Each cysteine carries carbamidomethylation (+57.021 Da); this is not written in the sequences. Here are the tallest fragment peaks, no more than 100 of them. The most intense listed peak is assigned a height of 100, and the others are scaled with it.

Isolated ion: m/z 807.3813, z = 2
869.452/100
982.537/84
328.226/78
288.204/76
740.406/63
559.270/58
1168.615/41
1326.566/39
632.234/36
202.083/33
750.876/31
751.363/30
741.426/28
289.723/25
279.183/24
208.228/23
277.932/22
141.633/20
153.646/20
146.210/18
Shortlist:
1. SNEDWIESHLDLR, probability 99%
Molecular formula: C69H104N20O25
Calculated monoisotopic mass: 1612.7481 Da
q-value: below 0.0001
Protein match: Putative oxidoreductasec (FEAC_04140, A0A0D8FWK3)
Species: Ferrimicrobium acidiphilum
Order not shown by the fragments: S1-N2, E3-D4, S8-D11, L12-R13
Peak labels: 288.20 y2; 740.41 y6; 869.45 y7; 982.54 y8; 1168.62 y9; 202.08 b2; 632.23 b5; 1326.57 b11

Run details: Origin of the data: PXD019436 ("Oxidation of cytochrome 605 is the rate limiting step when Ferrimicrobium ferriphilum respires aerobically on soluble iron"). Species of origin: Ferrimicrobium acidiphilum DSM 19497. Recorded for this sample: strain: DSM 19497; material: cells. enzyme=trypsin. How were the spectra acquired? On Orbitrap Fusion, using HCD.